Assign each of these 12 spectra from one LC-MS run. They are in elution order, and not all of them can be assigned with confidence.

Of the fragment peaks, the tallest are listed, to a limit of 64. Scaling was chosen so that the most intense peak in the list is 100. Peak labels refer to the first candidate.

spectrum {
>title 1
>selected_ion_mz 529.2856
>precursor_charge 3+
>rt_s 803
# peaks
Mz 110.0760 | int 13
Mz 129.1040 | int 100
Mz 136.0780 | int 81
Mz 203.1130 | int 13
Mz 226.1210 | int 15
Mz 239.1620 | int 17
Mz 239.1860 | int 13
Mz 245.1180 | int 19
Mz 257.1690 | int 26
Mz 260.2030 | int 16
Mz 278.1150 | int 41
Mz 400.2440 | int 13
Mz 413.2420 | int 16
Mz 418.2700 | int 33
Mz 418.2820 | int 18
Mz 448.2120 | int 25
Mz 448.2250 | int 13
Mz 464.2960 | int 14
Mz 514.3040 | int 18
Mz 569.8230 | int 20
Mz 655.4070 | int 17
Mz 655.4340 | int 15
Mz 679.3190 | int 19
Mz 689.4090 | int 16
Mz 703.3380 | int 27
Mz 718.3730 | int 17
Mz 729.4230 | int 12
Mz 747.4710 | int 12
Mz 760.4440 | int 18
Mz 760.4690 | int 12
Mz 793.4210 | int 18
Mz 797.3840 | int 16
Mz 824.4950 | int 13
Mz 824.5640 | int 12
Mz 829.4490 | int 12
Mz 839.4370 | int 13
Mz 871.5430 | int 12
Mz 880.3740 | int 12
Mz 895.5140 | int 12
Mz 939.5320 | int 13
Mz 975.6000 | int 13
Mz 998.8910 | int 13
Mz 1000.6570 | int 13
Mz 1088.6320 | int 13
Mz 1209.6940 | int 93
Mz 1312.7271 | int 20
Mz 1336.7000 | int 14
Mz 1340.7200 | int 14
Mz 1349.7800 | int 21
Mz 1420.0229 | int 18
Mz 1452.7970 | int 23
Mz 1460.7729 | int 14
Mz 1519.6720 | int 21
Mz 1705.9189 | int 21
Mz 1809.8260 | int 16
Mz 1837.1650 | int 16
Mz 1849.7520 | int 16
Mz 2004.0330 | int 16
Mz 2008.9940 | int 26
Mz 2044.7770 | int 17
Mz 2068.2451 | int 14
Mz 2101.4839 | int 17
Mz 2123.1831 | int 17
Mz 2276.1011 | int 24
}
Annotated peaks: 260.2030: y2 +KL; 418.2700: y4 +TG; 689.4090: y7 +ATV; 760.4440: y8 +A; 975.6000: y10 +SK; 569.8230: y11^2 +Y; 1209.6940: y12 +A; 278.1150: b3 +GGY; 448.2250: b5 +VA; 871.5430: y9-NH3; 136.0780: imm(Y)
Sequences that fit:
  GGYVAYSKAATVTGKL, 0.90
Calculated mass: 1584.8512 Da | Bond coverage: 8 of 15 | Observed mass: 1584.835 Da

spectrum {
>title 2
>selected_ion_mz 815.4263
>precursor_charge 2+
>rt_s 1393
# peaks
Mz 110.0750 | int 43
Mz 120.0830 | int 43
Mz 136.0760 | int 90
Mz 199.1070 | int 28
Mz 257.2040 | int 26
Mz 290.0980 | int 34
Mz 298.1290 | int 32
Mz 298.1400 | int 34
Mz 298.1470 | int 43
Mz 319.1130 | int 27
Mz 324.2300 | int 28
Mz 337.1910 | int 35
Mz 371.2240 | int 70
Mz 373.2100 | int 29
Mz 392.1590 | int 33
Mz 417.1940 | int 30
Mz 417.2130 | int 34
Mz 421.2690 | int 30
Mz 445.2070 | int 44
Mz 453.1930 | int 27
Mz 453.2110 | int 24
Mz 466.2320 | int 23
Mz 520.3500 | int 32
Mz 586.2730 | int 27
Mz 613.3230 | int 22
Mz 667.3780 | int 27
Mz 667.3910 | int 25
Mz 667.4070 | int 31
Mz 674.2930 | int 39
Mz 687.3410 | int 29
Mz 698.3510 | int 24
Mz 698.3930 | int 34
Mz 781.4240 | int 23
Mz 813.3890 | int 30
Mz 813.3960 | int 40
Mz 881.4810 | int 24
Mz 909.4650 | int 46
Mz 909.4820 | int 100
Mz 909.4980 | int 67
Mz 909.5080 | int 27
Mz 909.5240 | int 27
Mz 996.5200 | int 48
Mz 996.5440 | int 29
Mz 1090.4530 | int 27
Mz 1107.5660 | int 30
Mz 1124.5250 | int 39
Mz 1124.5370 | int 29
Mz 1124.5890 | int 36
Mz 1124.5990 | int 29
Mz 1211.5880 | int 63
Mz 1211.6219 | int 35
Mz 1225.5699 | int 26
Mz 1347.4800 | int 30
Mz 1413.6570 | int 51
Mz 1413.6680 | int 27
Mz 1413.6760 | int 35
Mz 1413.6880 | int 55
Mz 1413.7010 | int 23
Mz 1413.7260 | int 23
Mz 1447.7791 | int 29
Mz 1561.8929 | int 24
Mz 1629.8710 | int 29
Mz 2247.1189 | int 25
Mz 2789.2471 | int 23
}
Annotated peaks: 324.2300: b3 +LPL; 520.3500: b5 +PV; 667.3910: b6 +M(ox); 781.4240: b8 +GG; 909.4820: b9 +Q; 996.5200: b10 +S; 1124.5890: b11 +Q; 1211.6219: b12 +S; 1413.6680: b14 +SD; 1107.5660: b11-NH3
Sequences that fit:
  LPLPVM(ox)GGQSQSSDVV, 0.90
Calculated mass: 1628.8080 Da | Bond coverage: 9 of 15 | Observed mass: 1628.838 Da

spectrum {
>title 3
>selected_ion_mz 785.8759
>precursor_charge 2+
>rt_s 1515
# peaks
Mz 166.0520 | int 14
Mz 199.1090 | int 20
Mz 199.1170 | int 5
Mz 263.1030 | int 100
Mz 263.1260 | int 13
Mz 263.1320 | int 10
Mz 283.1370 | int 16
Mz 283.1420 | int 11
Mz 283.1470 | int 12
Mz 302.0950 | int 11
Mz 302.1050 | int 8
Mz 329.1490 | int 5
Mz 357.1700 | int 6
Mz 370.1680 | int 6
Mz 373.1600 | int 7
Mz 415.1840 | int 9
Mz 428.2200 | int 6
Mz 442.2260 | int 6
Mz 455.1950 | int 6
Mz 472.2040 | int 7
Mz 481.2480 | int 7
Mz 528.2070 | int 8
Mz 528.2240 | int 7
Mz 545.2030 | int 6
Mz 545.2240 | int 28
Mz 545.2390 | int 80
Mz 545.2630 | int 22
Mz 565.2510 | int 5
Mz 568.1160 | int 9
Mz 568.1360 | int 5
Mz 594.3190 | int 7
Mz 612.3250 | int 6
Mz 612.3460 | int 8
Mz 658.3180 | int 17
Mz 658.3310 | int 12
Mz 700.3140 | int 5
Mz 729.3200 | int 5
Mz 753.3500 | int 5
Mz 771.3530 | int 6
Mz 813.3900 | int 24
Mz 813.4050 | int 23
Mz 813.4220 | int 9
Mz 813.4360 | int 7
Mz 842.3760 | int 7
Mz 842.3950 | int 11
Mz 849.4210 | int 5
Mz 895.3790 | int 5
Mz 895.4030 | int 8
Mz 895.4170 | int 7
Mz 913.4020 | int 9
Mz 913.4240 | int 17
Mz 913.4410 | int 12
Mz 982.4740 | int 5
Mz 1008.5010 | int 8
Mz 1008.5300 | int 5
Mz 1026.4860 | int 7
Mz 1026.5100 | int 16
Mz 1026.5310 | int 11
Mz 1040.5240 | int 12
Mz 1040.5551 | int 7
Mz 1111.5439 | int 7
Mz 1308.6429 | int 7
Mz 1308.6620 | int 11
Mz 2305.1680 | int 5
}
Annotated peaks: 166.0520: y1 +M(ox); 263.1030: y2 +P; 545.2390: y5 +PGQ; 658.3180: y6 +L; 302.0950: b3 +GDE; 415.1840: b4 +I; 472.2040: b5 +G; 700.3140: b7 +LD; 771.3530: b8 +A; 842.3950: b9 +A; 913.4240: b10 +A; 1026.5100: b11 +L; 1308.6429: b14 +PGQ; 199.1090: y2-CH4SO; 528.2070: y5-NH3; 753.3500: b8-H2O; 895.4170: b10-H2O; 1008.5010: b11-H2O; 283.1420: PGQ internal
Sequences that fit:
  GDEIGLDAAALPGQPM(ox), 0.99
Calculated mass: 1569.7345 Da | Bond coverage: 10 of 15 | Observed mass: 1569.737 Da

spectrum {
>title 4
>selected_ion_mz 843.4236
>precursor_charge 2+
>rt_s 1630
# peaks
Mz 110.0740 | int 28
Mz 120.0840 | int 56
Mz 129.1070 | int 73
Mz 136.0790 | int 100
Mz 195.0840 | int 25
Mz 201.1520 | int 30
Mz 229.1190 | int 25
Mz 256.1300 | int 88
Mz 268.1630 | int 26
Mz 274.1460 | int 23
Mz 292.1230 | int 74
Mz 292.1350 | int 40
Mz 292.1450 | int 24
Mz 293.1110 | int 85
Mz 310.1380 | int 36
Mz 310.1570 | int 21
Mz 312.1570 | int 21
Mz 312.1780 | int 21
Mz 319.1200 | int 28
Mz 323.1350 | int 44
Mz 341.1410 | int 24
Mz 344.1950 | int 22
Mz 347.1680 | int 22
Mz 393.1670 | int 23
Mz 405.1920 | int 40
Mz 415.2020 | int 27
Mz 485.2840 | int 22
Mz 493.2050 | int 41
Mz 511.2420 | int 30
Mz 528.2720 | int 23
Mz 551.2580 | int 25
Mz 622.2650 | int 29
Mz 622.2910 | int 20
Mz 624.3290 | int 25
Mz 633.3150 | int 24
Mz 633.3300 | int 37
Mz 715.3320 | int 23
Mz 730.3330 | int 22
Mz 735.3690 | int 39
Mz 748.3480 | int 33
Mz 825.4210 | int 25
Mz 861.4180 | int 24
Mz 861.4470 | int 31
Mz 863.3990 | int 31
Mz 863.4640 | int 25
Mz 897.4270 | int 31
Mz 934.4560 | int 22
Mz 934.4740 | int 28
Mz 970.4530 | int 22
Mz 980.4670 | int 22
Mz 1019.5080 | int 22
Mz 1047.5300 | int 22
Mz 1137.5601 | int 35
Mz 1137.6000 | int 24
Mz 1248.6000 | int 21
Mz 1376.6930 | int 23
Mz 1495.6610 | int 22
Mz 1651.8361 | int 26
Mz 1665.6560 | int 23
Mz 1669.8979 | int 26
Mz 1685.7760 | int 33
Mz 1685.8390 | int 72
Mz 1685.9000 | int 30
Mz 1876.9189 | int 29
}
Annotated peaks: 310.1380: y2 +QY; 344.1950: b3 +TKN; 622.2910: b5 +YD; 735.3690: b6 +I; 934.4560: b9 +GAA; 1047.5300: b10 +L; 1376.6930: b13 +DTI; 293.1110: y2-NH3; 622.2650: y5-NH3; 1685.8390: parent
Sequences that fit:
  TKNYDIGAALDTIQY, 0.90
Calculated mass: 1684.8308 Da | Bond coverage: 6 of 14 | Observed mass: 1684.833 Da

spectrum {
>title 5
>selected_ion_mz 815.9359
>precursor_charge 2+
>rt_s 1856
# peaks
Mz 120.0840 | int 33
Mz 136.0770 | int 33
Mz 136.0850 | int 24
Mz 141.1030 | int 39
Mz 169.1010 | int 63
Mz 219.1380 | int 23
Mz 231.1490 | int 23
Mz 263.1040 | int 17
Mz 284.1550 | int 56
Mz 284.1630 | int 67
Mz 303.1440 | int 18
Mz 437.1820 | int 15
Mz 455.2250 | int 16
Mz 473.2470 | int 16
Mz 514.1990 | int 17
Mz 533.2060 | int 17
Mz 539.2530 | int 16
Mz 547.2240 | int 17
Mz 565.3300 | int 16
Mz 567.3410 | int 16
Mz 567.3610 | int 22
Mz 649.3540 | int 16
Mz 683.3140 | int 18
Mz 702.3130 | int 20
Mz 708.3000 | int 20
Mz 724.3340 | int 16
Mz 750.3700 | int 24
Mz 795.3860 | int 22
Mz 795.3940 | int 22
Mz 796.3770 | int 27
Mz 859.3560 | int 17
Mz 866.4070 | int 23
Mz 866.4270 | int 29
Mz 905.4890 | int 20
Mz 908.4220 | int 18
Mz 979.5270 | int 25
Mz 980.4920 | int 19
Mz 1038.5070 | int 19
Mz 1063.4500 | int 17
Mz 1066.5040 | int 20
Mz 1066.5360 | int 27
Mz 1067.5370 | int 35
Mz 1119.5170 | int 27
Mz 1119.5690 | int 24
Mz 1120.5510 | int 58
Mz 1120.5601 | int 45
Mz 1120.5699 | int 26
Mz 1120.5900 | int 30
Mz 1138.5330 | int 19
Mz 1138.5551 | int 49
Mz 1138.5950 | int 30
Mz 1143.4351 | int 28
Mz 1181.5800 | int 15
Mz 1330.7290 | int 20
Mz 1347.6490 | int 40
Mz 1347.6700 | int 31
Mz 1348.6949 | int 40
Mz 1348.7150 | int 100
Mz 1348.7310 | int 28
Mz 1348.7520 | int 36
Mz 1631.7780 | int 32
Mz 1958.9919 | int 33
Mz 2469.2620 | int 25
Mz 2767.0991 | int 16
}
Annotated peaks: 284.1630: y3 +PAP; 565.3300: y6 +APL; 724.3340: b6; 795.3860: b7 +A; 866.4070: b8 +A; 1066.5360: b10 +LS; 455.2250: b4-NH3; 1119.5690: b11-H2O; 1120.5510: b11-NH3; 1067.5370: b10 M+1; 1120.5699: b11-H2O M+1
Sequences that fit:
  NPLFDHAALSAPLPAP, 0.90
Calculated mass: 1629.8515 Da | Bond coverage: 5 of 15 | Observed mass: 1629.857 Da

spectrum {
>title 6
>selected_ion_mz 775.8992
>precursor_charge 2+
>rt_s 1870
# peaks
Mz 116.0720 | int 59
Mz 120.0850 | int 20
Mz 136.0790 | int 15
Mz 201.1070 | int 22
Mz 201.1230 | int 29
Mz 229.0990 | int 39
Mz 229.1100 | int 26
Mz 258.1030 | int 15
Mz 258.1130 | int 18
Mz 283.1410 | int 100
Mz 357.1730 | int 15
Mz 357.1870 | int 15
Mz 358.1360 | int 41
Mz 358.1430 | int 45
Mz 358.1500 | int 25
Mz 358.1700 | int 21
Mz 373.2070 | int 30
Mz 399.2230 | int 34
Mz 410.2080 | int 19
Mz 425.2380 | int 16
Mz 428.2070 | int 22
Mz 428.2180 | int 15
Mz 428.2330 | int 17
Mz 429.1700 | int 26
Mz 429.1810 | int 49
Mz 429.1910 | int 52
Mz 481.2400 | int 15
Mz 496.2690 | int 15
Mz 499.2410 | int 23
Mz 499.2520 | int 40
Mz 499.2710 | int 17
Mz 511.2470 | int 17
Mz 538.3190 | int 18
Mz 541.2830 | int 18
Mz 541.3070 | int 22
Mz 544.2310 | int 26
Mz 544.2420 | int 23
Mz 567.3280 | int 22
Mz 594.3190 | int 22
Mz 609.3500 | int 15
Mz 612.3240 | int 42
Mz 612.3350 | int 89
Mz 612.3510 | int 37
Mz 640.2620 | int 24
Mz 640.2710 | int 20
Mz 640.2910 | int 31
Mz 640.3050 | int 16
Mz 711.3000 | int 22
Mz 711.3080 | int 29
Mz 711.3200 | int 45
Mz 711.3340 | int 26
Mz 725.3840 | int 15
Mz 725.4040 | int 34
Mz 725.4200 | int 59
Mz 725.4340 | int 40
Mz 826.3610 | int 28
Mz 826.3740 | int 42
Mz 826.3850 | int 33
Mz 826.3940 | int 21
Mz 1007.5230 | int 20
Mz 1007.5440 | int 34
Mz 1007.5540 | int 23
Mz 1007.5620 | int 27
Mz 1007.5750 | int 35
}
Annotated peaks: 116.0720: y1 +P; 544.2420: y5; 826.3740: y8 +PGQ; 399.2230: b4; 541.3070: b6 +AA; 612.3350: b7 +A; 725.4200: b8 +L; 1007.5540: b11 +PGQ; 429.1810: y4-H2O; 711.3080: y7-H2O; 594.3190: b7-H2O; 283.1410: PGQ internal; 358.1430: PME internal
Sequences that fit:
  IGLDAAALPGQPMEAP, 0.90
Calculated mass: 1549.7810 Da | Bond coverage: 6 of 15 | Observed mass: 1549.784 Da

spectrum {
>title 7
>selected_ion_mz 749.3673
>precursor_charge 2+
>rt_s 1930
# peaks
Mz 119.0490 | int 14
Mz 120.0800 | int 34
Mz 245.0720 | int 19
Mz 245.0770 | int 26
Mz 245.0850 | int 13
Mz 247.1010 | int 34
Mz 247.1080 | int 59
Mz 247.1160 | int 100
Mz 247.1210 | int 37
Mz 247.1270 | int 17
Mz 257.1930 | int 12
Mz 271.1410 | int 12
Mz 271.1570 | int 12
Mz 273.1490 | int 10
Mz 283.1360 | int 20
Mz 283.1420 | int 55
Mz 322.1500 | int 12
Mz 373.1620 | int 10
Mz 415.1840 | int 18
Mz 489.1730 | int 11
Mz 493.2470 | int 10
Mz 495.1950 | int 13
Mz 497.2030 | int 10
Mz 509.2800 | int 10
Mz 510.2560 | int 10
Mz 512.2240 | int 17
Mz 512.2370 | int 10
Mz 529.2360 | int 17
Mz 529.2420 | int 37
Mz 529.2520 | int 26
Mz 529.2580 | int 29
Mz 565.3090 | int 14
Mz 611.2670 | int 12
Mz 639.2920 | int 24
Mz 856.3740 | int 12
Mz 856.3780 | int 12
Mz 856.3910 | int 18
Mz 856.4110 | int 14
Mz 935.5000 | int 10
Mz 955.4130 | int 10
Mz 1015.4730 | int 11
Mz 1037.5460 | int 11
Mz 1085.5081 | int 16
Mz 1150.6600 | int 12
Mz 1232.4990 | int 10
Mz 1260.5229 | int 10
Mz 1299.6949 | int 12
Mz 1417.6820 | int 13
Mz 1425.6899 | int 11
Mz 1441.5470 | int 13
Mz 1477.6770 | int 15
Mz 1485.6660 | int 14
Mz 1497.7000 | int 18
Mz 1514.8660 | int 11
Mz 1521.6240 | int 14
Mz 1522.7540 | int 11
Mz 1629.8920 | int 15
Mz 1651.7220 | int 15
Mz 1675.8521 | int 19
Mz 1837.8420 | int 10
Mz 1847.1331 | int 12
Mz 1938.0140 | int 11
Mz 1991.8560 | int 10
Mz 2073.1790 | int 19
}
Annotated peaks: 247.1080: y2 +PM; 529.2420: y5 +PGQ; 245.0770: b2 +DE; 415.1840: b4 +IG; 856.4110: b9; 512.2240: y5-NH3; 510.2560: b5-H2O
Sequences that fit:
  DEIGLDAAALPGQPM, 0.90
Calculated mass: 1496.7181 Da | Bond coverage: 5 of 14 | Observed mass: 1496.720 Da

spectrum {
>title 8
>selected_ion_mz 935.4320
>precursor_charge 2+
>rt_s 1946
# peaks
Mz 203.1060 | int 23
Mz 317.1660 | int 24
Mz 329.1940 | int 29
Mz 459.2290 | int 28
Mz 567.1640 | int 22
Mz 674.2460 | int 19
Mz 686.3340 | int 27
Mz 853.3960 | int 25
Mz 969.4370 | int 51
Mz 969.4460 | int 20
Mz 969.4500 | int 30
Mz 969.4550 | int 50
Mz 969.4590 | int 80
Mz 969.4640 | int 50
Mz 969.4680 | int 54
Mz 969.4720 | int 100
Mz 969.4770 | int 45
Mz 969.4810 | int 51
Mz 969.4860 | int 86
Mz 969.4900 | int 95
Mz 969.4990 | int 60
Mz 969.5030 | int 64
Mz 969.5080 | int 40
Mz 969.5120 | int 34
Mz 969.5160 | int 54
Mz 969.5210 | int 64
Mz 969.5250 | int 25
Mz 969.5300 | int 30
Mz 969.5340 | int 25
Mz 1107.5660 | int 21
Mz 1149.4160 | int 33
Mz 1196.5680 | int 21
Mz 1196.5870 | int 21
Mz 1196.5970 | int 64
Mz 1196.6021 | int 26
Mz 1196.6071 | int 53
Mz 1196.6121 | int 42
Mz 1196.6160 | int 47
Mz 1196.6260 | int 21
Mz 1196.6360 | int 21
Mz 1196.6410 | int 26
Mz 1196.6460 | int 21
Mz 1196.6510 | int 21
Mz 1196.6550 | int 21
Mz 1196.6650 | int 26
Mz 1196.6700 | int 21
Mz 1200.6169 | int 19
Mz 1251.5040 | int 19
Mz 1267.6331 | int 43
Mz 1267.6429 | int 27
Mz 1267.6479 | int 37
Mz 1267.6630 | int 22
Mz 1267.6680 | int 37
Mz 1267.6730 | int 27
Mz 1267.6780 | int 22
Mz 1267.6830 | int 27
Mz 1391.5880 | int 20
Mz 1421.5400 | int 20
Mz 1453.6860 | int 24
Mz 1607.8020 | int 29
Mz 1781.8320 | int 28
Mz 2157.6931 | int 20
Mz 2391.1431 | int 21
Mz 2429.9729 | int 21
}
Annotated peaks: 969.4900: y10; 1196.6160: y13 +GGL; 1267.6479: y14 +A; 674.2460: b6
Sequences that fit:
  DGEDWAGGLPWGGRSPGGV, 0.60
Observed mass: 1868.849 Da

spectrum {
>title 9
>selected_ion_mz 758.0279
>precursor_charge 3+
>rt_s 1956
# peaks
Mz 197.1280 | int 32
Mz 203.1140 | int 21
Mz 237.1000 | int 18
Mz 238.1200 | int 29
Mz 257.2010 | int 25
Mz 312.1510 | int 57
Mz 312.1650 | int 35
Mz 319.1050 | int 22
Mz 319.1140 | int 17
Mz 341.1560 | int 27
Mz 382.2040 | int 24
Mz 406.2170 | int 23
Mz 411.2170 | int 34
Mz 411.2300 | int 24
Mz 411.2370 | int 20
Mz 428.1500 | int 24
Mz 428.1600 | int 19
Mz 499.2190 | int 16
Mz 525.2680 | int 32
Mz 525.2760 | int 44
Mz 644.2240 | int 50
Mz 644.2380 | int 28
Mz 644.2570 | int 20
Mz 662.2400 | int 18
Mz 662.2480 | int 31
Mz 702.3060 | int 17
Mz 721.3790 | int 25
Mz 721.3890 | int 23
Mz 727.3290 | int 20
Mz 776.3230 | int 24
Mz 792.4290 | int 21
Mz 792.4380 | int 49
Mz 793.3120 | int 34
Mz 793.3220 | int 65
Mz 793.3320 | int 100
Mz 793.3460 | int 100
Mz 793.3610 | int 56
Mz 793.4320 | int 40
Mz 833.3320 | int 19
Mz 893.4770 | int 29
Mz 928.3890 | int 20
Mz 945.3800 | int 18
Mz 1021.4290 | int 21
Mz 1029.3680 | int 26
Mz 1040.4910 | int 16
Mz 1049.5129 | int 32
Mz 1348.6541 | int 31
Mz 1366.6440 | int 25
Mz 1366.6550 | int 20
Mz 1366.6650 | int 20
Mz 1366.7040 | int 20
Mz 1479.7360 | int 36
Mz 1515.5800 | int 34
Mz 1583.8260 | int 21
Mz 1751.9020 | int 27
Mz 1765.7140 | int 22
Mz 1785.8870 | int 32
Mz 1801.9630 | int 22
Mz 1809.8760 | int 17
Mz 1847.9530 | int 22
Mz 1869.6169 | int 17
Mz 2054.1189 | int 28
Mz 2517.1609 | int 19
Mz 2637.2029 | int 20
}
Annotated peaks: 793.3460: y8; 312.1510: b3 +DPV; 411.2300: b4 +V; 525.2680: b5 +N; 721.3890: b7 +PV; 792.4290: b8 +A; 893.4770: b9 +T; 1366.6440: b14; 1479.7360: b15 +L; 1348.6541: b14-H2O
Sequences that fit:
  DPVVNPVATEDTAGLPGTCSSEL, 0.90
Calculated mass: 2271.0577 Da | Bond coverage: 8 of 22 | Observed mass: 2271.062 Da

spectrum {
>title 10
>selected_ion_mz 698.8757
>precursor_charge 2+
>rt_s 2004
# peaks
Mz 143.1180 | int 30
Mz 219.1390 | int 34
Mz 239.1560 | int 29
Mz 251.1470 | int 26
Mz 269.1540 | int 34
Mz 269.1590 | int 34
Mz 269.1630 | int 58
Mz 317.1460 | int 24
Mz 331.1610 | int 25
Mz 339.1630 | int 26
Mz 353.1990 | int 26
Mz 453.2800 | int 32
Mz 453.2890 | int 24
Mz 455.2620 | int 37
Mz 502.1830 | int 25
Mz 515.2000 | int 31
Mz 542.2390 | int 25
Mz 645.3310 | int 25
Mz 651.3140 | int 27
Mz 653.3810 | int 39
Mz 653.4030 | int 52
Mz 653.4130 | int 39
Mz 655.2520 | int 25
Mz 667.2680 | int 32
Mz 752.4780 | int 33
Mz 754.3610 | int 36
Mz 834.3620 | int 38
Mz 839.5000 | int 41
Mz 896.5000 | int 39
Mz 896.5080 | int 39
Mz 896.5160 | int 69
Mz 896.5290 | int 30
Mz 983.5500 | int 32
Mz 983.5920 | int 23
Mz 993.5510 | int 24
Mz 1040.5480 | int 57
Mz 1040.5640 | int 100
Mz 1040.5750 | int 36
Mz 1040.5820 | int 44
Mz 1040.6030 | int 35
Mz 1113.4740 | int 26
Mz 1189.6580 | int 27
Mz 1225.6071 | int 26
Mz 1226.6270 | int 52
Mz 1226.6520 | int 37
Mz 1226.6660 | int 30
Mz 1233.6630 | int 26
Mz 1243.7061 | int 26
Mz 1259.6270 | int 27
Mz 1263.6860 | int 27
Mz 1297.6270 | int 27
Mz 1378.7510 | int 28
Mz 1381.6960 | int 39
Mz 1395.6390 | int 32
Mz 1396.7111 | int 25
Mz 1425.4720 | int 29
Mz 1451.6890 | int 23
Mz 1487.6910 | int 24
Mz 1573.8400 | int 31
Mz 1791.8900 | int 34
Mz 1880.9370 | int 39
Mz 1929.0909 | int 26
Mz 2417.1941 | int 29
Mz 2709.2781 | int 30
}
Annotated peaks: 269.1590: y2 +HL; 453.2800: y4 +AL; 653.4030: y6 +SL; 752.4780: y7 +V; 839.5000: y8 +S; 896.5160: y9 +G; 983.5500: y10 +S; 1040.5750: y11 +G; 1226.6270: y13 +GE; 339.1630: b4-H2O; 143.1180: a2; 331.1610: SGSV internal
Sequences that fit:
  VAGEGSGSVSLALHL, 0.99
Calculated mass: 1395.7358 Da | Bond coverage: 9 of 14 | Observed mass: 1395.737 Da

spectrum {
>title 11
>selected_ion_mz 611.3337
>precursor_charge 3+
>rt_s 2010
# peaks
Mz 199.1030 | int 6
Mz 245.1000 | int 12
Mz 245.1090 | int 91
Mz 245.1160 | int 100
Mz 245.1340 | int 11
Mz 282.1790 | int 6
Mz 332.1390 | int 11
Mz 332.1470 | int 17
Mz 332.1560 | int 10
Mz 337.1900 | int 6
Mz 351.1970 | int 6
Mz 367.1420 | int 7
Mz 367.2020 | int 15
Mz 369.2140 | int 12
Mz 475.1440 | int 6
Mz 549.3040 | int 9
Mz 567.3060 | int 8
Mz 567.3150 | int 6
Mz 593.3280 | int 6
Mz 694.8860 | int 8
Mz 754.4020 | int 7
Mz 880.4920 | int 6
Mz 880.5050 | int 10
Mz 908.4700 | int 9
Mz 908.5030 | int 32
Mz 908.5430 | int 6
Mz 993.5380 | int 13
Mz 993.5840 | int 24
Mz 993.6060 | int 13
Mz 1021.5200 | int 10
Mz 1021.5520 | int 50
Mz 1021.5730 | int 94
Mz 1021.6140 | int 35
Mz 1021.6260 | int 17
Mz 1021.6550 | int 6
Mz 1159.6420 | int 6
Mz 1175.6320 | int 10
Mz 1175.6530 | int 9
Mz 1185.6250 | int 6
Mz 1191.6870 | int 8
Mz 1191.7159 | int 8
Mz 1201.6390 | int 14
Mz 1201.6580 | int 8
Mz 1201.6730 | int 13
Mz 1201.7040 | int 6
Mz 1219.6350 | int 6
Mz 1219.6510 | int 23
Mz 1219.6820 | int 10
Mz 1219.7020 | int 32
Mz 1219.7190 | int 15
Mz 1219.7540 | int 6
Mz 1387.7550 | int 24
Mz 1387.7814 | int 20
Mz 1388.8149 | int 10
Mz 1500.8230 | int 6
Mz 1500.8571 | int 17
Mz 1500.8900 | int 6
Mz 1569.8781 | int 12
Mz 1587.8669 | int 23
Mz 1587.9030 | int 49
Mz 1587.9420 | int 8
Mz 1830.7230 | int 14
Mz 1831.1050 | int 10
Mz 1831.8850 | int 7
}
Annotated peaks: 245.1160: y2 +PE; 332.1470: y3 +S; 908.5030: b9; 1021.5730: b10 +L; 1219.6820: b12 +PT; 1387.7814: b14 +PA; 1500.8571: b15 +L; 1587.9030: b16 +S; 1201.6730: b12-H2O; 1569.8781: b16-H2O; 880.5050: a9; 1191.6870: a12; 367.2020: PTPA internal; 369.2140: PALS internal; 567.3150: PTPALS internal
Sequences that fit:
  GPLDQVRAALPTPALSPE, 0.90
Calculated mass: 1830.9840 Da | Bond coverage: 6 of 17 | Observed mass: 1830.979 Da

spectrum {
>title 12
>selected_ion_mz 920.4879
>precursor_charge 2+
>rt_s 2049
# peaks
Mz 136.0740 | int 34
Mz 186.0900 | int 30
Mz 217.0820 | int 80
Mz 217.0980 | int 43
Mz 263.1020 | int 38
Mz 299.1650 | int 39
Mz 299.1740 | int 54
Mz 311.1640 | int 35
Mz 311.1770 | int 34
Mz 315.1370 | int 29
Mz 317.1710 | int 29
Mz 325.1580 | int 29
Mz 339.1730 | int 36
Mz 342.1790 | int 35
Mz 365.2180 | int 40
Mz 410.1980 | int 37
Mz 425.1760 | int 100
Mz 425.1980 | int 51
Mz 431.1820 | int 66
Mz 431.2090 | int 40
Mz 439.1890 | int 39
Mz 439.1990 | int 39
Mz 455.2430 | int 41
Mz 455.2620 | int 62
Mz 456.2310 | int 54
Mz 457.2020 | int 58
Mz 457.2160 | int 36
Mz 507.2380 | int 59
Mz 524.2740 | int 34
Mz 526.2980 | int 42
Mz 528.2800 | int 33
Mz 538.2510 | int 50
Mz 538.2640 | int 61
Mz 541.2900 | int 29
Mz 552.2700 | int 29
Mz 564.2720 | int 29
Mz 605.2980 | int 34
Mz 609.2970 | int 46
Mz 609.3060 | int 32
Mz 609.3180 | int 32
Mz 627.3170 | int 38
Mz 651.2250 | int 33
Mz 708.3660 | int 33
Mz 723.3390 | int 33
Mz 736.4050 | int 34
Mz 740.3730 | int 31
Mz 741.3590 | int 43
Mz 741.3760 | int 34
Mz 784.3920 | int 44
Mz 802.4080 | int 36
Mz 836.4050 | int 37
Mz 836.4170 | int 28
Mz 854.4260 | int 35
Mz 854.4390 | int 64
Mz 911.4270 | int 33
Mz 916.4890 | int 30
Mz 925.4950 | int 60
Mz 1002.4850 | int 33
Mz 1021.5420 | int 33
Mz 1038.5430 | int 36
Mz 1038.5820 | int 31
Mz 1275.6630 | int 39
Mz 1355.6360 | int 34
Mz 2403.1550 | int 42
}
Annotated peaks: 802.4080: y7; 627.3170: b7; 741.3590: b8 +N; 854.4390: b9 +I; 1038.5430: b11 +AI; 217.0820: y2-NH3; 784.3920: y7-H2O; 425.1760: b5-H2O; 538.2640: b6-H2O; 609.2970: b7-H2O; 723.3390: b8-H2O; 836.4170: b9-H2O; 1021.5420: b11-NH3; 299.1740: LAN internal; 342.1790: LNN internal; 455.2620: ILNN internal
Sequences that fit:
  EAQGGLANIAILNNNLNT, 0.60
Observed mass: 1838.961 Da

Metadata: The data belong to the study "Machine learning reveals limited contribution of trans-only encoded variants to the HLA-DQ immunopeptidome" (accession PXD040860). Organism of origin: Homo sapiens. Conditions of this sample: run type: fraction series; strain: IHW09090; material: HLA-homozygous B lymphoblastoid cells; medium: RPMI with 15% fetal bovine serum and sodium pyruvate; extract: HLA-DQ-bound peptides (SPVL3 antibody affinity eluate); fraction: RP-HPLC fraction 23. Protease: none. Instrument = TripleTOF 5600.